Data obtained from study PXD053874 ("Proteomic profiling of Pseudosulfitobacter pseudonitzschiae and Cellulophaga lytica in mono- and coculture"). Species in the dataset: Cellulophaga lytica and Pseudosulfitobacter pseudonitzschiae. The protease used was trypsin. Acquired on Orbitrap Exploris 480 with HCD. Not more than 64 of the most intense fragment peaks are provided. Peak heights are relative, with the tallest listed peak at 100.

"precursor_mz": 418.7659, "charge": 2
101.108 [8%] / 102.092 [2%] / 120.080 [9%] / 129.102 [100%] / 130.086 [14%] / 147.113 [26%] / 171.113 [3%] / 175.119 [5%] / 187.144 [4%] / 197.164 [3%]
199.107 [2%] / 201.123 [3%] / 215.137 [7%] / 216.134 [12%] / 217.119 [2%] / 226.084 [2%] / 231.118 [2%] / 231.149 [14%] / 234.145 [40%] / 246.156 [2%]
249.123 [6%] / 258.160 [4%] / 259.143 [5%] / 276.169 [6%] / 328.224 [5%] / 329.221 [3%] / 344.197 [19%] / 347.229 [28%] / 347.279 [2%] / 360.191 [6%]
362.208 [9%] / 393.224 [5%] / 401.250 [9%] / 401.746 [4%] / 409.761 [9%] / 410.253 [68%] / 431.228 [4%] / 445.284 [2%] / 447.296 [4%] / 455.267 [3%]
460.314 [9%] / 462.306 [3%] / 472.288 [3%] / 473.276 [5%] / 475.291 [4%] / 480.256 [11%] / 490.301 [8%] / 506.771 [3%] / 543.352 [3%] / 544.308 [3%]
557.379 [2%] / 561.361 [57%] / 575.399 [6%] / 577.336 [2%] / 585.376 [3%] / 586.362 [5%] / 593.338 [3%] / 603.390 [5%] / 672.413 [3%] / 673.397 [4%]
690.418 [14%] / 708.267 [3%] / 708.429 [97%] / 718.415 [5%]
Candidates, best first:
1. KFTILSK (0.99)
Mods: none | Calculated mass: 835.5167 Da | Intensity explained: 85% | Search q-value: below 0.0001 | From protein: Lysine--tRNA ligase (lysS, F0RBA9) | Location: 128-134 | Protein's organism: Cellulophaga lytica | Measured neutral mass: 835.517 Da | Order not fixed by the main ion series: none
Fragment assignments:
ion	m/z
a1	101.11
Imm-F	120.08
y1-H2O	129.10
y1-NH3	130.09
y1	147.11
int. TI-CO	187.14
int. LS	201.12
int. TI	215.14
y2-H2O	216.13
y2-NH3	217.12
y2	234.15
int. FT	249.12
b2-H2O	258.16
b2-NH3	259.14
b2	276.17
int. TIL	328.22
y3-H2O	329.22
int. FTI-H2O	344.20
y3	347.23
b3-NH3	360.19
int. FTI	362.21
precursor-H2O²⁺	409.76
precursor-NH3²⁺	410.25
y4	460.31
a4	462.31
b4-H2O	472.29
b4-NH3	473.28
int. FTIL	475.29
b4	490.30
y5-H2O	543.35
y5	561.36
b5-H2O	585.38
b5-NH3	586.36
b5	603.39
b6-H2O	672.41
b6-NH3	673.40
b6	690.42
y6	708.43